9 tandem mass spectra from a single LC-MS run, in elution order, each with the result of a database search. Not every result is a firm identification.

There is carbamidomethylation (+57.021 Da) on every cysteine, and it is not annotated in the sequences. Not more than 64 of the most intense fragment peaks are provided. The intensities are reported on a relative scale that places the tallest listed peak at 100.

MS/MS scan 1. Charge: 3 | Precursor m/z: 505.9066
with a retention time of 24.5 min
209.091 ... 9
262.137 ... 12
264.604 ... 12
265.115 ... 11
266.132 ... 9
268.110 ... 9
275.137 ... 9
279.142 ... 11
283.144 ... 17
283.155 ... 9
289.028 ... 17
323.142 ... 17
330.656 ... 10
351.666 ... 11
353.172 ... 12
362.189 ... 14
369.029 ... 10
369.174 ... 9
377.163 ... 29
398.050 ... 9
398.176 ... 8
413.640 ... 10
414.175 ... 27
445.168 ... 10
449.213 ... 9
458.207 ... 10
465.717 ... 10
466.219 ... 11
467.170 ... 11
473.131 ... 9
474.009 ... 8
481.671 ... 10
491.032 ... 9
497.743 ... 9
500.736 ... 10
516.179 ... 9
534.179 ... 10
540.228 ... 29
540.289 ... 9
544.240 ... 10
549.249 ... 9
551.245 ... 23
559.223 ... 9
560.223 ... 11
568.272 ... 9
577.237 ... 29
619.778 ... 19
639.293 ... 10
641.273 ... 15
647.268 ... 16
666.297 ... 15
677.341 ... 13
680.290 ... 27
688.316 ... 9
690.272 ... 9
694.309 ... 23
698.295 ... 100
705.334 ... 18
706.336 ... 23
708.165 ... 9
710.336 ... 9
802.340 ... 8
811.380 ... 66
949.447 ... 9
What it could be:
#1 KYFEHIGTYDDK: confident, 99%
Fragment assignments: 698.295 -> y6+, 811.380 -> y7+, 540.228 -> y4+, 377.163 -> y3+, 577.237 -> internal YFEH, 414.175 -> internal FEH, 680.290 -> y6-H2O+, 694.309 -> y11++, 551.245 -> b4-NH3+, 705.334 -> b5+, 641.273 -> y5+, 677.341 -> a5+, 262.137 -> y2+, 353.172 -> b5++, 265.115 -> internal TY, 466.219 -> y8-H2O++ 13C, 465.717 -> y8-H2O++, 568.272 -> b4+, 275.137 -> b2-NH3+

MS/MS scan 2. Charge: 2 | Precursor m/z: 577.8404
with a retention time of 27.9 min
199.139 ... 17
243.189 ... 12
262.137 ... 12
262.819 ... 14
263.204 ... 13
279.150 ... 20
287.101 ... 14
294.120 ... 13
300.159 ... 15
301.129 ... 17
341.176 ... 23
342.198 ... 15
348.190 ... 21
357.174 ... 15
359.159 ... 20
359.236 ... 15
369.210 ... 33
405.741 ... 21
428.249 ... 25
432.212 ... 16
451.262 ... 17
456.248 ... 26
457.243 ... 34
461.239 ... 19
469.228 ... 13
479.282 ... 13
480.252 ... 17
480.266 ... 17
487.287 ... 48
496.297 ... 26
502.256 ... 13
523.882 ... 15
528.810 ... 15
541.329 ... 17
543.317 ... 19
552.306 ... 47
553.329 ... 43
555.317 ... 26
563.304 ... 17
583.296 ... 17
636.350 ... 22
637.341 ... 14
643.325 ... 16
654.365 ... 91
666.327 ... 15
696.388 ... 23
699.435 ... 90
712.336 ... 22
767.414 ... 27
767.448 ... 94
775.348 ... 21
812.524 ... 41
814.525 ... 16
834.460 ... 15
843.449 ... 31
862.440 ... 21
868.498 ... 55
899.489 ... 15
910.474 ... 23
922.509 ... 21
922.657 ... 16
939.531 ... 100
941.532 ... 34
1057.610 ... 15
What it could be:
#1 VGGELVLKPDK: confident, 98%
Fragment assignments: 699.435 -> y6+, 487.287 -> y4+, 812.524 -> y7+, 456.248 -> b5+, 555.317 -> b6+, 428.249 -> a5+, 341.176 -> y3-H2O+, 262.137 -> y2+

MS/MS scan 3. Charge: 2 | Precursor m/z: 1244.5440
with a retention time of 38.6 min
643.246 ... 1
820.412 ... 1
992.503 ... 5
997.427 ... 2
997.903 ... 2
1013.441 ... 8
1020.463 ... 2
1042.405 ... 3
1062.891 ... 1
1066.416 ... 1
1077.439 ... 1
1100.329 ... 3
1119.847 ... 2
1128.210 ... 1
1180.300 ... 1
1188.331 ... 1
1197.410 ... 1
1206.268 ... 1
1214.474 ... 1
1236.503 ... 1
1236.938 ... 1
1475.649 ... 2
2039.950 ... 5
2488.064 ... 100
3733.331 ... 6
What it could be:
#1 SCSNPPPSSVPPGDECTGLGSETR: possible, 60%
Fragment assignments: 2488.064 -> precursor+, 1013.441 -> b10+, 2039.950 -> y20+, 1475.649 -> y14+, 1020.463 -> y20++, 820.412 -> y8+, 643.246 -> b6+

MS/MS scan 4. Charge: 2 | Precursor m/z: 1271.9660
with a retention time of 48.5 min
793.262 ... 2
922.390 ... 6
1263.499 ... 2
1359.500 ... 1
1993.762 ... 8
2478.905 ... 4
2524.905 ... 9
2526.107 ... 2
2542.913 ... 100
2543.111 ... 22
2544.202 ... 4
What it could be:
#1 ECMEPYM[Oxidation]DLCM[Oxidation]EPCTQDSSK: possible, 55%
Fragment assignments: 2542.913 -> precursor+, 1993.762 -> y16+, 922.390 -> y8+

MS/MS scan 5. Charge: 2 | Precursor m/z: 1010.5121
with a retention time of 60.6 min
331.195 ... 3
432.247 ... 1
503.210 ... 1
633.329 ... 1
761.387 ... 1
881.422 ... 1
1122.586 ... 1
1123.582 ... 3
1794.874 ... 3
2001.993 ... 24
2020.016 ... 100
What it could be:
#1 QVEYLQHPSLYVMTPSK: probable, 90%
Fragment assignments: 2020.016 -> precursor+, 331.195 -> y3+, 1122.586 -> y10+, 633.329 -> b5+, 503.210 -> b4-NH3+, 881.422 -> b7-NH3+, 761.387 -> b6+, 432.247 -> y4+

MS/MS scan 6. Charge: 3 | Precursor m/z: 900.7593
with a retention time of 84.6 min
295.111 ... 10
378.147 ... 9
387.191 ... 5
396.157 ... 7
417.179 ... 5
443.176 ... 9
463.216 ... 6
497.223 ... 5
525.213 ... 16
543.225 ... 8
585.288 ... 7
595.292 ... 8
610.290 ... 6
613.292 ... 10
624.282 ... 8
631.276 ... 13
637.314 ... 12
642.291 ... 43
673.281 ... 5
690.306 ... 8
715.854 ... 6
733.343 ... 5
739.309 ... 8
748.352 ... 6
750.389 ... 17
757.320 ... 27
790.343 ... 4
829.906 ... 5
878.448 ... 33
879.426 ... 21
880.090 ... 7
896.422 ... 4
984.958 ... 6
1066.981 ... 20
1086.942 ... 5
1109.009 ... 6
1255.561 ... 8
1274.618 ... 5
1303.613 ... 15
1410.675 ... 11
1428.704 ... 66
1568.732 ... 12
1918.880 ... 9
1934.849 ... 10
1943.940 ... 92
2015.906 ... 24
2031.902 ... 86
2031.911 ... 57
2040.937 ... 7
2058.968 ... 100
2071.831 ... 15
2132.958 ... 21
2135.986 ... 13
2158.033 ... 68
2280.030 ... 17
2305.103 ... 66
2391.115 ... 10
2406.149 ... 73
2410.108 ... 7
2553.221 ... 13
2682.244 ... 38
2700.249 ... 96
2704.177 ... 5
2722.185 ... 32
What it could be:
#1 M[Oxidation]FTFVDPTSMVPLQENVYIHCR: probable, 90%
Fragment assignments: 2058.968 -> y17+, 2700.249 -> precursor+, 1943.940 -> y16+, 2406.149 -> y20+, 2158.033 -> y18+, 1428.704 -> y11+, 2305.103 -> y19+, 642.291 -> b5+, 757.320 -> b6+, 879.426 -> precursor-CH4SO+++, 525.213 -> b4-H2O+, 2553.221 -> y21+, 295.111 -> b2+, 378.147 -> b3-H2O+, 543.225 -> b4+, 739.309 -> b6-H2O+, 624.282 -> b5-H2O+, 585.288 -> y4+, 396.157 -> b3+, 463.216 -> internal TFVD, 748.352 -> y5+, 829.906 -> y13++, 417.179 -> internal PTSM

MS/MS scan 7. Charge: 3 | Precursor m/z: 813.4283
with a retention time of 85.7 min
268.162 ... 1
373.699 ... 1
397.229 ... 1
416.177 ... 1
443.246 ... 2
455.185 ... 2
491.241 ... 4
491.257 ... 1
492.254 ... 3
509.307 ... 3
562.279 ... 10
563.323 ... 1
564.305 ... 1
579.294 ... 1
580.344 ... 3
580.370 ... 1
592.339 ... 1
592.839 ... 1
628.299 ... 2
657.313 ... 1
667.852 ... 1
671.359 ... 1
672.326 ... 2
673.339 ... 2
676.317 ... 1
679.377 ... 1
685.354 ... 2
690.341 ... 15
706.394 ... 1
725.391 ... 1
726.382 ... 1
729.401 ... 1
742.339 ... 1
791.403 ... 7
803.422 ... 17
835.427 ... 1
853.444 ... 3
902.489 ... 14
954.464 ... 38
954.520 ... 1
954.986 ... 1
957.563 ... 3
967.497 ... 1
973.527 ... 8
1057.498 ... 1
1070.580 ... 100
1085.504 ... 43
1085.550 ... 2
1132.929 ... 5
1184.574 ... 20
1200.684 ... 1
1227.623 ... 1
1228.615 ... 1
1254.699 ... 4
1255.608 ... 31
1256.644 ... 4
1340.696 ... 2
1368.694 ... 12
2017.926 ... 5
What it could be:
#1 ELLIDGNELEEIPAGLLDSLER: possible, 60%
Fragment assignments: 1070.580 -> y10+, 1255.608 -> b11+, 902.489 -> y8+, 1368.694 -> b12+, 973.527 -> y9+, 1340.696 -> a12+, 443.246 -> y8-NH3++, 592.839 -> y11++ 13C, 592.339 -> y11++

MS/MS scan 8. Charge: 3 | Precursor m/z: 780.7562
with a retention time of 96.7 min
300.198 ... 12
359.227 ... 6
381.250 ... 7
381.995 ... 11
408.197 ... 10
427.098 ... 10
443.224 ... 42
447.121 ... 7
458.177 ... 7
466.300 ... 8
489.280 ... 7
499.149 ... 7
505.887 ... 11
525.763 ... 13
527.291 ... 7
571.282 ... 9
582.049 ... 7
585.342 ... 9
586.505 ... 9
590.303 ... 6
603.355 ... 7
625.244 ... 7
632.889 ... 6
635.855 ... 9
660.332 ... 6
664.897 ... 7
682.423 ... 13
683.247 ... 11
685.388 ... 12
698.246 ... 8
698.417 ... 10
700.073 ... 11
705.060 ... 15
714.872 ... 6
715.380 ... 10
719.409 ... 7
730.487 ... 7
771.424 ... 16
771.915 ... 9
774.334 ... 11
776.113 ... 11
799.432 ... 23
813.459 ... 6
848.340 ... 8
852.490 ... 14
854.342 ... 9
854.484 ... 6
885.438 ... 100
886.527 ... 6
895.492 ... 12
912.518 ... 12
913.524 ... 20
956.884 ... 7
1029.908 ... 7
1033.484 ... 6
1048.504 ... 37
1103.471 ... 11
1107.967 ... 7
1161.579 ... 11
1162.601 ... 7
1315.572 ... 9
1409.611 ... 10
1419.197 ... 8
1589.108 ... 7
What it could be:
#1 VDPFLLNIPGLLYPQAQENAK: probable, 90%
Fragment assignments: 885.438 -> y8+, 443.224 -> y8++, 1048.504 -> y9+, 799.432 -> b7+, 771.424 -> y14++, 685.388 -> b6+, 895.492 -> b8-NH3+, 912.518 -> b8+, 1161.579 -> y10+, 698.417 -> internal PFLLNI, 715.380 -> y13++ 13C, 571.282 -> y5-H2O+, 585.342 -> internal PFLLN, 381.250 -> internal IPGL, 714.872 -> y13++, 660.332 -> y6+

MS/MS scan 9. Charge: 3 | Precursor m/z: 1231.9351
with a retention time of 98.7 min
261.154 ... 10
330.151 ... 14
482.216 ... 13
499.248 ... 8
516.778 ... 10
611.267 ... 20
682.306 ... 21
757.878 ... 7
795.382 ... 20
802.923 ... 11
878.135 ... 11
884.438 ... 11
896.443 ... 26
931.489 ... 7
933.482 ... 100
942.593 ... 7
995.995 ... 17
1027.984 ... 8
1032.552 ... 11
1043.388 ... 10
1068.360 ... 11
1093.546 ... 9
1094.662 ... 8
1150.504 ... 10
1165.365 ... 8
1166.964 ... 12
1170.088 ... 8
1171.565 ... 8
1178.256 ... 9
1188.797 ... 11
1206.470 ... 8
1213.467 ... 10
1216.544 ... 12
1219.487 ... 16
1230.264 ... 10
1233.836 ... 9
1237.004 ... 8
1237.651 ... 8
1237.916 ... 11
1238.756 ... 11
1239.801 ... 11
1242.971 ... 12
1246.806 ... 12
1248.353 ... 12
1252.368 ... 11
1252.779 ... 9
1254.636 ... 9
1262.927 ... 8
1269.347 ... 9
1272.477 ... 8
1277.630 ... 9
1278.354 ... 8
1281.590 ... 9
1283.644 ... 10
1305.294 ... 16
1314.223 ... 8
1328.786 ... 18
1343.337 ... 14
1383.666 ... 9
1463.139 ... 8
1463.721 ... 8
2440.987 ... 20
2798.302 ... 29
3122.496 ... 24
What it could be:
#1 [Gln->pyro-Glu]-QELQEALTSM[Oxidation]GLGSLFSSPNLSGVSEVPLQVSSM[Oxidation]R: possible, 60%
Fragment assignments: 933.482 -> y8+, 896.443 -> b8+, 682.306 -> b6+, 795.382 -> b7+, 611.267 -> b5+, 1032.552 -> y9+, 802.923 -> y15++, 516.778 -> y9++

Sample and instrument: Peptides were produced with trypsin as the protease. Tandem mass spectra were obtained on timsTOF Pro.